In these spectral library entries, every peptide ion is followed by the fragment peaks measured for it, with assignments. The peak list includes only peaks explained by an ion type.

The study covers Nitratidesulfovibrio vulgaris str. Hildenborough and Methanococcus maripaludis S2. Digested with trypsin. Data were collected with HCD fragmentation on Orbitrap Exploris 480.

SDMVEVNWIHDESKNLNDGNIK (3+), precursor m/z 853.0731
(104.053 m/z, 93) imm. M
(110.072 m/z, 9) imm. H
(129.102 m/z, 34) y1-H2O
(147.113 m/z, 14) y1
(175.072 m/z, 13) a2
(201.124 m/z, 8) int VE-CO
(203.067 m/z, 34) b2
(203.121 m/z, 18) int MV-CO
(228.135 m/z, 7) int NL
(229.118 m/z, 9) int VE
(231.117 m/z, 10) int MV
(260.198 m/z, 8) y2
(316.097 m/z, 7) b3-H2O
(334.108 m/z, 88) b3
(343.161 m/z, 9) int EVN
(405.181 m/z, 13) a4
(431.262 m/z, 32) y4
(433.175 m/z, 23) b4
(529.241 m/z, 7) int EVNW
(546.293 m/z, 7) y5
(562.218 m/z, 17) b5
(660.335 m/z, 15) y6
(673.834 m/z, 8) y12²⁺
(733.365 m/z, 14) y13-H2O²⁺
(742.365 m/z, 45) y13²⁺
(773.416 m/z, 10) y7
(798.899 m/z, 17) y14²⁺
(847.408 m/z, 11) precursor-NH3³⁺
(887.460 m/z, 19) y8
(891.946 m/z, 23) y15²⁺
(940.457 m/z, 11) y16-NH3²⁺
(948.967 m/z, 53) y16²⁺
(989.986 m/z, 12) y17-NH3²⁺
(998.501 m/z, 55) y17²⁺
(1015.566 m/z, 7) y9
(1054.021 m/z, 22) y18-H2O²⁺
(1054.514 m/z, 36) y18-NH3²⁺
(1063.027 m/z, 100) y18²⁺
(1102.584 m/z, 9) y10
(1112.564 m/z, 48) y19²⁺
(1178.080 m/z, 10) y20²⁺
(1231.629 m/z, 10) y11
(1346.663 m/z, 17) y12
(1483.716 m/z, 24) y13
Probability correct: 0.99